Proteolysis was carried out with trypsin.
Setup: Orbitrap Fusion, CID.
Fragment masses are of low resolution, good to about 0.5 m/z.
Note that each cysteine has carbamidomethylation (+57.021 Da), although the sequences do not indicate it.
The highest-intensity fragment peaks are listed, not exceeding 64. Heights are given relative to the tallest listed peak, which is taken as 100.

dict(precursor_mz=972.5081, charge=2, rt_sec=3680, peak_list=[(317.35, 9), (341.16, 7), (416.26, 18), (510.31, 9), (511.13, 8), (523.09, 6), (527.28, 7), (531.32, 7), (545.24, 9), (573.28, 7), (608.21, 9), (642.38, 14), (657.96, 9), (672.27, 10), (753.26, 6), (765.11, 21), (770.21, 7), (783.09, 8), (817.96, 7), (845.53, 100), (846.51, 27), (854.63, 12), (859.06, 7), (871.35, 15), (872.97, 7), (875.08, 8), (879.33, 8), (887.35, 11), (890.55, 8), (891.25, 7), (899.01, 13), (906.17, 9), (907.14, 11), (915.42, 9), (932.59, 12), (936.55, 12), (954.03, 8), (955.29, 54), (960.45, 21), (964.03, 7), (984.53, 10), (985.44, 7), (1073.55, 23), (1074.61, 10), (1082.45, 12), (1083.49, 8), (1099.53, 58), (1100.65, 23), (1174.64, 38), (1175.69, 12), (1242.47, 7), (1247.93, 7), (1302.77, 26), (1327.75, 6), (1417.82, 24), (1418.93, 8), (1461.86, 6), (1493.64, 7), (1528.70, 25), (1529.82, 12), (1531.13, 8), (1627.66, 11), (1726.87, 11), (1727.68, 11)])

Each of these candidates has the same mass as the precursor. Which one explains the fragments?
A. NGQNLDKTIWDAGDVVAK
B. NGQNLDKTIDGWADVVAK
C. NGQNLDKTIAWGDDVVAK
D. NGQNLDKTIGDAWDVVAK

The answer is B, NGQNLDKTIDGWADVVAK.

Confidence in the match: 0.99
Assignments: 317.35: y3; 416.26: y4; 510.31: b5-NH3; 527.28: b5; 531.32: y5; 642.38: b6; 753.26: b7-NH3; 765.11: b14²⁺; 845.53: y8; 846.51: y8 iso1; 871.35: b8; 915.42: y17²⁺; 960.45: y9; 984.53: b9; 985.44: b9 iso1; 1073.55: y10; 1074.61: y10 iso1; 1082.45: b10-NH3; 1083.49: b10-NH3 iso1; 1099.53: b10; 1100.65: b10 iso1; 1174.64: y11; 1175.69: y11 iso1; 1302.77: y12; 1417.82: y13; 1418.93: y13 iso1; 1528.70: b14; 1529.82: b14 iso1; 1627.66: b15; 1726.87: b16; 1727.68: b16 iso1